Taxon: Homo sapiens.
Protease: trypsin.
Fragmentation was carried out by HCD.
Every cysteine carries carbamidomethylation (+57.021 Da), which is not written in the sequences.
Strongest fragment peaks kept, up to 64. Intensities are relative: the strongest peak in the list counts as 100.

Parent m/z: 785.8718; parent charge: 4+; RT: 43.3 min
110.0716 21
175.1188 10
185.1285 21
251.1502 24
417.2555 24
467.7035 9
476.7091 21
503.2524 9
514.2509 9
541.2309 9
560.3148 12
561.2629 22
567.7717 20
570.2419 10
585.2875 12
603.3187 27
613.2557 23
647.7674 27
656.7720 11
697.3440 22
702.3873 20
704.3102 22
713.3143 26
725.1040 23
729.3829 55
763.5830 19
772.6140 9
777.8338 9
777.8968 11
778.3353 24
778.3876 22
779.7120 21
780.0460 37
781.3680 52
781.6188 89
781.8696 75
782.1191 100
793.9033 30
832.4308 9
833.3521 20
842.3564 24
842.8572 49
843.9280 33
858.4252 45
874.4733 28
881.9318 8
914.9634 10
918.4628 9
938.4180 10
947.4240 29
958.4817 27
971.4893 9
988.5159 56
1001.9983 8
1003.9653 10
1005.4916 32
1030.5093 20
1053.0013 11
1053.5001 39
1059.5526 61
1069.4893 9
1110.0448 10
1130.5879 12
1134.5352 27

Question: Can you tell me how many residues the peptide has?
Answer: Length: 28 residues.

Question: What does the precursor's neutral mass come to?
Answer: That works out to 3139.458 Da: (m/z − 1.00728) × 4.

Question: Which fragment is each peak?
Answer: 417.2555 y3, 603.3187 y5, 702.3873 y6, 918.4628 y8, 1005.4916 y9, 503.2524 y9^2+, 1134.5352 y10, 567.7717 y10^2+, 729.3829 y13^2+, 793.9033 y14^2+, 858.4252 y15^2+, 914.9634 y16^2+, 958.4817 y17^2+, 1001.9983 y18^2+, 1030.5093 y19^2+, 476.7091 b8^2+, 541.2309 b9^2+, 613.2557 b11^2+, 656.7720 b12^2+, 713.3143 b13^2+, 777.8338 b14^2+, 842.3564 b15^2+, 947.4240 b17^2+, 1003.9653 b18^2+, 467.7035 b8-H2O^2+, 647.7674 b12-H2O^2+, 704.3102 b13-H2O^2+, 833.3521 b15-H2O^2+, 938.4180 b17-H2O^2+, 781.3680 parent-H2O^4+, 781.6188 parent-NH3^4+, 110.0716 imm H, 781.8696 parent-NH3^4+ isotope, 782.1191 parent-NH3^4+ 2nd isotope

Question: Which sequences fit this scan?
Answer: EDEIRGHDEGSSLEEPLIESSEVADNRK (very strong)

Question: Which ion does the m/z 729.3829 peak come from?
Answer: mz=729.3829; ion=y13^2+; description=the last 13 residues (PLIESSEVADNRK), charge 2+

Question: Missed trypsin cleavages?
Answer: The enzyme failed to cut after R5 and R27, giving a count of 2.

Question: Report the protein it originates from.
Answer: Zinc finger protein Helios (IKZF2, Q9UKS7), residues 68 to 95.